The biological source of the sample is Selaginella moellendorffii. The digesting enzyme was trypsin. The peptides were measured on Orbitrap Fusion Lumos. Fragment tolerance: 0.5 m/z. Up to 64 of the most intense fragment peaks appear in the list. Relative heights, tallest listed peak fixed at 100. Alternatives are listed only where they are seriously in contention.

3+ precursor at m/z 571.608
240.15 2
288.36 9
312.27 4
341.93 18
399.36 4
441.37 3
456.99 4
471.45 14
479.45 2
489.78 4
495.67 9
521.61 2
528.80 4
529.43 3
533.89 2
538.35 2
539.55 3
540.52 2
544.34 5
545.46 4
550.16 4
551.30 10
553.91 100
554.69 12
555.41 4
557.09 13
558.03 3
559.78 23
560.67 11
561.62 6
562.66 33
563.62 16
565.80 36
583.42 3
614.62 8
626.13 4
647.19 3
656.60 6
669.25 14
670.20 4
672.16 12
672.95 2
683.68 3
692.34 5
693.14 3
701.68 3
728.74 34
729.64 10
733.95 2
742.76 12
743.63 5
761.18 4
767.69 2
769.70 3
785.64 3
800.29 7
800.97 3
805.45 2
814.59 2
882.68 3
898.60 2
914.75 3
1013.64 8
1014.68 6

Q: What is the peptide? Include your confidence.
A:
  EKLDDAEDDIKEHR (secure)

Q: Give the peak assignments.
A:
* 240.15 = b2-H2O
* 312.27 = y2
* 341.93 = y5^2 or y8-H2O^3
* 441.37 = y3
* 551.30 = y4-H2O
* 557.09 = y9^2
* 565.80 = p-H2O^3
* 672.16 = y11^2 or b6
* 728.74 = y12^2

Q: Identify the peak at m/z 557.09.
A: m/z 557.09 corresponds to y9^2, i.e. the last 9 residues (AEDDIKEHR), charge 2+.